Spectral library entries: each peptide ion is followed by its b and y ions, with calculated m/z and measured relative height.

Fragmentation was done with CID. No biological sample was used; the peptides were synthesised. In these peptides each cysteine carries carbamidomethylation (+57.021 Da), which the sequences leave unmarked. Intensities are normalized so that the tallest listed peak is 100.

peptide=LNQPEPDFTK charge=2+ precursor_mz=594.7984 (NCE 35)
[228.134:11] [b2]
[248.160:2] [y2]
[356.193:33] [b3]
[395.229:3] [y3]
[417.206:3] [y7++]
[453.246:1] [b4]
[481.235:21] [y8++]
[510.256:3] [y4]
[538.256:6] [y9++]
[582.288:10] [b5]
[607.309:13] [y5]
[679.341:1] [b6]
[736.351:4] [y6]
[794.368:2] [b7]
[833.404:100] [y7]
[941.436:2] [b8]
[961.463:8] [y8]
[1042.484:2] [b9]

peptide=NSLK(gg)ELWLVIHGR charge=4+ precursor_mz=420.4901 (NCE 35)
[185.103:3] [y3++]
[202.082:7] [b2]
[232.140:2] [y2]
[241.645:2] [y4++]
[279.156:5] [b4++]
[291.180:6] [y5++]
[294.177:12] [y7+++]
[315.166:6] [b3]
[331.871:16] [y8+++]
[343.677:4] [b5++]
[347.722:22] [y6++]
[369.199:6] [y3]
[374.885:3] [y9+++]
[400.219:20] [b6++]
[440.761:100] [y7++]
[455.598:29] [y10+++]
[482.283:6] [y4]
[483.273:2] [b11+++]
[493.259:63] [b7++]
[497.303:16] [y8++]
[522.303:13] [y12+++]
[549.801:13] [b8++]
[557.304:2] [b4]
[561.825:20] [y9++]
[581.352:6] [y5]
[686.347:4] [b5]
[799.431:2] [b6]

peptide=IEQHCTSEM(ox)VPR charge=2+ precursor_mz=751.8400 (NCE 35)
[272.172:27] [y2]
[371.193:14] [b3]
[418.203:2] [y7++]
[498.218:3] [y8++]
[508.251:25] [b4]
[518.276:19] [y4]
[566.724:63] [b9++]
[616.258:2] [b10++]
[630.777:35] [y10++]
[647.318:14] [y5]
[664.784:10] [b11++]
[668.282:36] [b5]
[695.298:25] [y11++]
[734.350:73] [y6]
[769.330:10] [b6]
[835.398:59] [y7]
[856.362:5] [b7]
[985.404:16] [b8]
[995.428:100] [y8]
[1132.487:56] [y9]
[1231.508:36] [b10]
[1260.546:8] [y10]
[1328.561:2] [b11]

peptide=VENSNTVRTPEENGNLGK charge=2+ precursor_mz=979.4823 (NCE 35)
[317.218:7] [y3]
[431.261:4] [y4]
[488.283:9] [y5]
[501.254:2] [b9++]
[544.236:2] [b5]
[602.326:24] [y6]
[607.810:4] [y11++]
[614.302:2] [b11++]
[645.284:6] [b6]
[678.823:2] [b12++]
[707.868:22] [y13++]
[731.368:24] [y7]
[735.845:2] [b13++]
[744.352:6] [b7]
[764.889:13] [y14++]
[808.405:6] [y15++]
[821.377:9] [b15++]
[860.411:7] [y8]
[865.427:100] [y16++]
[877.919:19] [b16++]
[900.453:46] [b8]
[906.430:13] [b17++]
[929.948:17] [y17++]
[957.464:85] [y9]
[1001.501:54] [b9]
[1058.511:24] [y10]
[1098.554:4] [b10]
[1214.612:33] [y11]
[1227.596:39] [b11]
[1313.681:11] [y12]
[1356.639:41] [b12]
[1414.729:9] [y13]
[1470.682:17] [b13]
[1527.703:9] [b14]
[1528.771:11] [y14]
[1641.746:17] [b15]
[1754.830:17] [b16]
[1811.852:2] [b17]

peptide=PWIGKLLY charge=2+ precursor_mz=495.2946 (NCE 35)
[182.081:11] [y1]
[284.139:73] [b2]
[295.165:7] [y2]
[348.216:3] [b6++]
[397.223:17] [b3]
[404.758:35] [b7++]
[408.249:2] [y3]
[446.768:2] [y7++]
[454.245:2] [b4]
[536.344:2] [y4]
[582.340:7] [b5]
[593.366:43] [y5]
[695.424:9] [b6]
[706.450:100] [y6]
[808.508:22] [b7]
[892.529:12] [y7]

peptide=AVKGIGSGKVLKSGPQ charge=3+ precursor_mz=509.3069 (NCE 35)
[171.113:4] [b2]
[244.129:3] [y2]
[299.208:2] [b3]
[301.151:1] [y3]
[356.229:4] [b4]
[364.719:6] [y7++]
[388.183:3] [y4]
[399.745:4] [b9++]
[428.766:2] [y8++]
[449.279:11] [b10++]
[457.277:2] [y9++]
[469.313:7] [b5]
[500.793:8] [y10++]
[516.278:9] [y5]
[526.335:2] [b6]
[529.304:10] [y11++]
[569.869:2] [b12++]
[585.846:5] [y12++]
[613.367:4] [b7]
[614.356:100] [y13++]
[629.362:42] [y6]
[641.896:4] [b14++]
[670.388:9] [b8]
[678.404:69] [y14++]
[690.422:5] [b15++]
[727.938:5] [y15++]
[728.430:28] [y7]
[798.483:9] [b9]

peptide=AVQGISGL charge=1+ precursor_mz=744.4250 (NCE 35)
[276.155:5] [y3]
[299.171:11] [b3]
[356.193:29] [b4]
[389.239:2] [y4]
[446.261:15] [y5]
[469.277:100] [b5]
[556.309:75] [b6]
[574.320:57] [y6]
[613.330:46] [b7]

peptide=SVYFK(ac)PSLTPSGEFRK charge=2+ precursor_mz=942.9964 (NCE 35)
[350.171:4] [b3]
[450.282:3] [y3]
[497.239:3] [b4]
[609.828:2] [y11++]
[636.346:1] [y5]
[667.345:5] [b5]
[694.880:10] [y12++]
[768.414:10] [y13++]
[820.431:23] [y7]
[849.946:27] [y14++]
[851.430:3] [b7]
[899.480:1] [y15++]
[921.479:17] [y8]
[964.514:1] [b8]
[1034.563:3] [y9]
[1065.562:3] [b9]
[1121.595:3] [y10]
[1218.648:100] [y11]
[1388.753:6] [y12]
[1535.822:2] [y13]

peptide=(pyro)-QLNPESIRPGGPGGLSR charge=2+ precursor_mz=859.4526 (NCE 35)
[339.166:7] [b3]
[399.217:1] [y9++]
[432.257:2] [y4]
[436.219:2] [b4]
[477.267:3] [y10++]
[489.278:1] [y5]
[533.809:3] [y11++]
[538.280:1] [b10++]
[565.262:4] [b5]
[566.791:7] [b11++]
[577.325:36] [y12++]
[586.331:6] [y6]
[641.847:2] [y13++]
[643.352:7] [y7]
[652.294:2] [b6]
[672.339:4] [b14++]
[690.373:30] [y14++]
[700.374:6] [y8]
[747.395:7] [y15++]
[797.426:100] [y9]
[921.479:36] [b8]
[953.528:1] [y10]
[1075.553:4] [b10]
[1132.575:7] [b11]
[1286.649:3] [b13]
[1343.670:3] [b14]
[1456.754:4] [b15]
[1543.786:8] [b16]

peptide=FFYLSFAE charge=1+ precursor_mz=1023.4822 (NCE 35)
[366.166:1] [y3]
[453.198:4] [y4]
[458.207:14] [b3]
[566.282:10] [y5]
[571.292:17] [b4]
[658.324:21] [b5]
[729.345:33] [y6]
[805.392:86] [b6]
[876.429:100] [b7]

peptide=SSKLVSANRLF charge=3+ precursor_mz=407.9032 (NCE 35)
[166.086:30] [y1]
[175.071:8] [b2]
[258.163:11] [b5++]
[275.161:11] [y4++]
[279.170:16] [y2]
[301.679:23] [b6++]
[303.166:7] [b3]
[310.679:44] [y5++]
[337.198:32] [b7++]
[354.195:77] [y6++]
[394.219:9] [b8++]
[416.250:7] [b4]
[435.271:12] [y3]
[460.272:1] [y8++]
[472.270:21] [b9++]
[515.319:56] [b5]
[524.319:42] [y9++]
[528.812:79] [b10++]
[549.314:100] [y4]
[567.835:12] [y10++]
[602.351:22] [b6]
[620.352:32] [y5]
[673.388:6] [b7]
[707.383:18] [y6]